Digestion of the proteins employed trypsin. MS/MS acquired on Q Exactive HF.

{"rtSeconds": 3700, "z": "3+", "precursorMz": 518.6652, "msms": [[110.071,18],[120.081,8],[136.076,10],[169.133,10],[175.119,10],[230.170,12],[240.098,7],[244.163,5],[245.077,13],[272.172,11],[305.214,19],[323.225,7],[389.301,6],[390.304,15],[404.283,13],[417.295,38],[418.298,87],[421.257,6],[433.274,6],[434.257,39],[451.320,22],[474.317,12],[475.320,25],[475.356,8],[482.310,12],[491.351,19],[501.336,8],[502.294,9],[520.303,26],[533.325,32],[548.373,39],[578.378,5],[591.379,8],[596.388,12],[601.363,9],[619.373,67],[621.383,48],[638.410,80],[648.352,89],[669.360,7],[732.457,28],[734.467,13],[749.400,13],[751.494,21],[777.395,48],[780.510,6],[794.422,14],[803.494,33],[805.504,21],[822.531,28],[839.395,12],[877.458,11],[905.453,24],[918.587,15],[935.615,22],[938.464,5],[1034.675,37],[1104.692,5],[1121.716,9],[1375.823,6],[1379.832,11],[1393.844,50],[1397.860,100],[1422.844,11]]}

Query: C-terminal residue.
That is arginine (R).

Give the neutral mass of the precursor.
In daltons, 1552.974, from (m/z − 1.00728) × 3.

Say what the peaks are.
y1 +R 175.119
y2 +P 272.172
y5 +PLR 638.410
y6 +L 751.494
y7 +A 822.531
y8 +L 935.615
y9 +V 1034.675
y10 +S 1121.716
b2 +[+304.2071]-GA 433.274
b3 +S 520.303
b4 +V 619.373
b5 +L 732.457
b6 +A 803.494
y5-NH3 621.383
y6-NH3 734.467
y7-NH3 805.504
y8-NH3 918.587
y10-NH3 1104.692
b3-H2O 502.294
b4-H2O 601.363
a4 591.379
whole tag 305.214

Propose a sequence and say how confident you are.
[+304.2071]-GASVLALPLRPR - firm, 99%

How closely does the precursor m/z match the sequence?
Compared with the calculated m/z (518.6652), the error amounts to 0.0 ppm.

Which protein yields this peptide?
Ribosomal oxygenase 1 (Riox1, D3ZU57), residues 28 to 39.

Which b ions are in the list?
b2, b3, b4, b5 and b6.